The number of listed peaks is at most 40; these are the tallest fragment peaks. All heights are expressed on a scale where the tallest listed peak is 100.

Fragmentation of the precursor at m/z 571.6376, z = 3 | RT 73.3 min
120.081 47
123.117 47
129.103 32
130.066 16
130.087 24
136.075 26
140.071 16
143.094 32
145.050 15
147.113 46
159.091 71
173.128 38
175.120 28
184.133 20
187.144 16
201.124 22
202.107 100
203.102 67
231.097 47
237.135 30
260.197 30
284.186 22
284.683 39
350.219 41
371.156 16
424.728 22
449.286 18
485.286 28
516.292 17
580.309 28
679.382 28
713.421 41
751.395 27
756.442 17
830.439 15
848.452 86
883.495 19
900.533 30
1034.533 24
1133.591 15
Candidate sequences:
#1 TEIVHVWPGTDAFLK 99%
Formula: C81H121N19O22
Calculated monoisotopic mass: 1711.8934 Da
Explained intensity: 55%
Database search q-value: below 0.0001
Precursor neutral mass: 1711.891 Da
Annotation: 120.081 (immonium F), 129.103 (y1-18), 130.087 (y1-17), 147.113 (y1), 159.091 (immonium W), 203.102 (a2), 231.097 (b2), 237.135 (internal VH), 260.197 (y2), 350.219 (internal IVH), 371.156 (internal PGTD), 424.728 (y8(2+)), 449.286 (internal IVHV), 580.309 (b5), 679.382 (b6), 751.395 (y7), 830.439 (y8-18), 848.452 (y8), 1034.533 (y9), 1133.591 (y10)

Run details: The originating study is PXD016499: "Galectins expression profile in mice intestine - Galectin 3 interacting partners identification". Taxon: Mus musculus. Sample details: strain: C57BL/6; material: jejunum enterocytes. The proteins had been digested by trypsin. Dissociation method: HCD.